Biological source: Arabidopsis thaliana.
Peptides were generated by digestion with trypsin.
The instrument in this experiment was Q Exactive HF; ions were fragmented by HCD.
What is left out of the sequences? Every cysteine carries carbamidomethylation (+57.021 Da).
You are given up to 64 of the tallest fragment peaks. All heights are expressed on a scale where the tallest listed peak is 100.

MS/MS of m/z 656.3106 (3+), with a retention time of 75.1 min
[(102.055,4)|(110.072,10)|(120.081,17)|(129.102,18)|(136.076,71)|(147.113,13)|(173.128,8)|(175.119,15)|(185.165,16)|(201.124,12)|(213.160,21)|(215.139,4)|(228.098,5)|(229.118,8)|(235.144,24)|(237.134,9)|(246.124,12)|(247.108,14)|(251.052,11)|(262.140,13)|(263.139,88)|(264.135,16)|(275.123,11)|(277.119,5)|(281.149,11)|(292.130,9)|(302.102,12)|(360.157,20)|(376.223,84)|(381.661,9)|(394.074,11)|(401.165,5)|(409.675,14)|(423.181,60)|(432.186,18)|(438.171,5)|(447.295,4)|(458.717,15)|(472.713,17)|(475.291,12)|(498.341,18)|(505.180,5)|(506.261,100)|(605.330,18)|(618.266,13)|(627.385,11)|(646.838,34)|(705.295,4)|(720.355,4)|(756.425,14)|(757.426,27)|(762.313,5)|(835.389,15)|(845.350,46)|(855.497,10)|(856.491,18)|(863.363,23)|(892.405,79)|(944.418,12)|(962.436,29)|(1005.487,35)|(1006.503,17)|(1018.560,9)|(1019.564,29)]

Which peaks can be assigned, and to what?
- 110.072: immonium H
- 120.081: immonium F
- 129.102: y1-H2O
- 147.113: y1
- 173.128: int(LS-CO)
- 185.165: int(VL-CO)
- 201.124: int(LS)
- 213.160: int(VL)
- 229.118: int(DL)
- 262.140: y2
- 275.123: b2
- 360.157: int(PFD)
- 381.661: b7++
- 401.165: int(LGDD)
- 423.181: b8-H2O++
- 432.186: b8++
- 472.713: b9-H2O++
- 505.180: b4
- 506.261: y4
- 605.330: y5
- 618.266: b5
- 705.295: b6
- 720.355: y6
- 762.313: b7
- 835.389: y7
- 845.350: b8-H2O
- 863.363: b8
- 892.405: y8
- 944.418: b9-H2O
- 962.436: b9
- 1005.487: y9

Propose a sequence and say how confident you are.
HHDDLSGTVLGDDVPFDK
Confidence: 99%
Another precursor seems to contribute: QYYVEEPLLR (2+, m/z 655.34): y1 175.119, b2 292.130, y4 498.341, y5 627.385, y6 756.425, y7 855.497, y8 1018.560